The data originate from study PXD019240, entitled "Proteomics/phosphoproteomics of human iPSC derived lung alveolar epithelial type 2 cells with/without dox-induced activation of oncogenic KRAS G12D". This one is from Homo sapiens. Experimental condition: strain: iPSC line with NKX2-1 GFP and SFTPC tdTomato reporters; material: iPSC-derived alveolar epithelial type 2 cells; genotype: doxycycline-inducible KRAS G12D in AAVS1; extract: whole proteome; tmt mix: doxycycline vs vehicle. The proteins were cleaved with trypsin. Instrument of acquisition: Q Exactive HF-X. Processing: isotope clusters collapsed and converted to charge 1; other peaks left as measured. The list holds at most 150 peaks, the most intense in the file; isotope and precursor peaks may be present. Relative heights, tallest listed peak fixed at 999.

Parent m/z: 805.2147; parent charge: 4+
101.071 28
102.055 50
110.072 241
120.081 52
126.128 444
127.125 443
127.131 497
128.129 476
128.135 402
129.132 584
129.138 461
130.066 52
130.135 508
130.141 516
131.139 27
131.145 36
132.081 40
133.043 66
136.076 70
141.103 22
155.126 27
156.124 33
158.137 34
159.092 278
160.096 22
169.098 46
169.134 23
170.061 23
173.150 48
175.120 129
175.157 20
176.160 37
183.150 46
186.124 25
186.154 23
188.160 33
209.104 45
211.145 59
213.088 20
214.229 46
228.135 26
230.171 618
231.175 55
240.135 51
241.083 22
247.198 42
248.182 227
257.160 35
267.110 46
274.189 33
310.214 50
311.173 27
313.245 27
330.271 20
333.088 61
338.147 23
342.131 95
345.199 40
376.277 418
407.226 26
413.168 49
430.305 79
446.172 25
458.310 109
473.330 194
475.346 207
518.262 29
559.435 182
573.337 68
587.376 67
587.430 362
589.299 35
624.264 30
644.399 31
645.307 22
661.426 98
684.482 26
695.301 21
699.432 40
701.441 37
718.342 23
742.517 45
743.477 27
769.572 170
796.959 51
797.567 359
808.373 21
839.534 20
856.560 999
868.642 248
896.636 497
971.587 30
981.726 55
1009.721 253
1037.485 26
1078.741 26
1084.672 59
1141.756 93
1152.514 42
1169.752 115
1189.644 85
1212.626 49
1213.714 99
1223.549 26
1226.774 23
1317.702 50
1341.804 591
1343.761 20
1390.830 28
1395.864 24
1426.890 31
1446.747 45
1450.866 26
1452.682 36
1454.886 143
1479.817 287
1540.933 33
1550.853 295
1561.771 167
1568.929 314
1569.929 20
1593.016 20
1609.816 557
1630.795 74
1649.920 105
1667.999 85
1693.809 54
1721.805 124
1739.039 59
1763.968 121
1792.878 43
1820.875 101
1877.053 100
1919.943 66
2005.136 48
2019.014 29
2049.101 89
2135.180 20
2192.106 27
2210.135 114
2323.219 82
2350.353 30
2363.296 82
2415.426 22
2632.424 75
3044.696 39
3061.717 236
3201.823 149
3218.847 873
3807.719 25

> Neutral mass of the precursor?
3216.830 Da. Working: subtract the proton mass 1.00728 from the m/z, then multiply by 4.

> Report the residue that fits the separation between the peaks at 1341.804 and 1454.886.
Here the gap is 113.082, a match for leucine or isoleucine (L/I) with its residue mass of 113.084.

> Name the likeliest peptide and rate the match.
- [+229.1629]-K[+229.1629]PLVLC[+57.0215]GDLNVAHEEIDLRNPK[+229.1629] - 99%

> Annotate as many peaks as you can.
102.055 (immonium E), 110.072 (immonium H), 126.128 (reporter), 127.125 (reporter), 127.131 (reporter), 128.129 (reporter), 128.135 (reporter), 129.132 (reporter), 129.138 (reporter), 130.135 (reporter), 130.141 (reporter), 131.139 (reporter), 131.145 (reporter), 133.043 (immonium C(cam)), 183.150 (int. PL-CO), 209.104 (int. AH), 211.145 (int. PL), 228.135 (int. LN), 230.171 (whole tag), 231.175 (whole tag M+1), 267.110 (int. HE), 310.214 (int. PLV), 333.088 (int. C[+57.0215]GD), 338.147 (int. AHE), 376.277 (y1), 446.172 (int. LC[+57.0215]GD), 473.330 (y2), 559.435 (a1), 587.376 (y3), 587.430 (b1), 684.482 (b2), 743.477 (y4), 769.572 (a3), 797.567 (b3), 839.534 (y5-NH3), 856.560 (y5), 868.642 (a4), 896.636 (b4), 971.587 (y6), 981.726 (a5), 1009.721 (b5), 1084.672 (y7), 1141.756 (a6), 1169.752 (b6), 1213.714 (y8), 1226.774 (b7), 1341.804 (b8), 1426.890 (a9), 1454.886 (b9), 1479.817 (y10), 1540.933 (a10), 1550.853 (y11), 1568.929 (b10), 1569.929 (b10 M+1), 1649.920 (y12), 1667.999 (b11), 1739.039 (b12), 1763.968 (y13), 1877.053 (y14), 2005.136 (b14), 2049.101 (y16), 2192.106 (y17-NH3)

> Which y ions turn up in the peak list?
y1, y2, y3, y4, y5, y6, y7, y8, y10, y11, y12, y13, y14 and y16.

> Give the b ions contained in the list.
b1, b2, b3, b4, b5, b6, b7, b8, b9, b10, b11, b12 and b14.

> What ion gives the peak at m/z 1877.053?
The signal at m/z 1877.053 is annotated y14: the last 14 residues (LNVAHEEIDLRNPK), charge 1+.